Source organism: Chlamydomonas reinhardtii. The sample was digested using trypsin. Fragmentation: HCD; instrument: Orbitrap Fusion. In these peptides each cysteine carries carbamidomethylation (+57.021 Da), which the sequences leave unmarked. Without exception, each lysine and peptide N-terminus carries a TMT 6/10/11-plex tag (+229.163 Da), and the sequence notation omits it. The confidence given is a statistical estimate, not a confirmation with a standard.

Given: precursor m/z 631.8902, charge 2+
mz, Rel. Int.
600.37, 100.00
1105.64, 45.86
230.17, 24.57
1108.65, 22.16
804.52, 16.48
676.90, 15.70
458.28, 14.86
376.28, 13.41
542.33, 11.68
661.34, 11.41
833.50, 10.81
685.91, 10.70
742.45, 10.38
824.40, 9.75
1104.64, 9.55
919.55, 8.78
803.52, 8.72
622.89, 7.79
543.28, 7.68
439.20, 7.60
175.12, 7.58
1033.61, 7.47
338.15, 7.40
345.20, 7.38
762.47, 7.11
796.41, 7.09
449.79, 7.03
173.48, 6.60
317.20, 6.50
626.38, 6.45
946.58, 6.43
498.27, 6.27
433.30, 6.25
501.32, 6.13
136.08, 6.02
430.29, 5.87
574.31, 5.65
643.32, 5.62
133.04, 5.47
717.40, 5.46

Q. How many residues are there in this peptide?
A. The peptide has 8 residues.

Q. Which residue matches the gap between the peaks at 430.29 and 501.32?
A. A gap of 71.03 fits alanine (A), residue mass 71.04.

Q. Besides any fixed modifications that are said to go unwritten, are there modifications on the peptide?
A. No, none.

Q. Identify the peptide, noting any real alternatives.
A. SLAESLGK (prob. 99%)

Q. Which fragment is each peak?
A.
tag ion: 230.17
b1+: 317.20
y1+: 376.28
b2+: 430.29
y2+: 433.30
b3+: 501.32
precursor-H2O++: 622.89
b5+: 717.40
y6+: 833.50
y7+: 946.58

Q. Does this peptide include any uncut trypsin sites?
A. Count: 0.

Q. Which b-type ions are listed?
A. b1, b2, b3 and b5.

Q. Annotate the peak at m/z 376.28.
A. For m/z 376.28, the assignment is y1+: the last residue (K), charge 1+.

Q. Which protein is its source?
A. 3-hydroxybutyryl-CoA dehydrogenase (CHLRE_12g534350v5, A0A2K3D509), residues 170 to 177.